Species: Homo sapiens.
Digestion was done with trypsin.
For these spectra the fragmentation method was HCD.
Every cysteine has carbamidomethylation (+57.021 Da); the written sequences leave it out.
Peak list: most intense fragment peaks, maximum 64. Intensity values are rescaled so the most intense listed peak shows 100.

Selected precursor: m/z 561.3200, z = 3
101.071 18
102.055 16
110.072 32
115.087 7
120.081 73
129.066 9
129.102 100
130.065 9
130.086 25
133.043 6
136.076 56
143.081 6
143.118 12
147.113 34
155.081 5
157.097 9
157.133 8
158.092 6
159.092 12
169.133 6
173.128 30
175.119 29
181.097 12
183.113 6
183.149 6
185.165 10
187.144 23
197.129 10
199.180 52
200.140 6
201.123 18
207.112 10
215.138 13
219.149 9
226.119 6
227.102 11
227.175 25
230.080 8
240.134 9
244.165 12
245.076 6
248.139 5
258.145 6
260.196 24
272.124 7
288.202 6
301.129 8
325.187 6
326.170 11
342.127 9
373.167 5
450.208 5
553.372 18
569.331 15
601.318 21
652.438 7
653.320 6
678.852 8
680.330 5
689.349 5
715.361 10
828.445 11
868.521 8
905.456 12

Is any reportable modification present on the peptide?
No.

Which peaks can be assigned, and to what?
147.113 is y1 | 260.196 is y2 | 601.318 is y5 | 715.361 is y6 | 828.445 is y7 | 678.852 is y12^2 | 227.175 is b2 | 129.102 is y1-H2O | 130.086 is y1-NH3 | 199.180 is a2 | 272.124 is internal-GVD | 325.187 is internal-LNP | 342.127 is internal-PED | 102.055 is Imm-E

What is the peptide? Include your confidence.
LLVGVDEKLNPEDIK, probability 99%

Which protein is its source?
ATP-citrate synthase (ACLY, P53396), residues 152 to 166.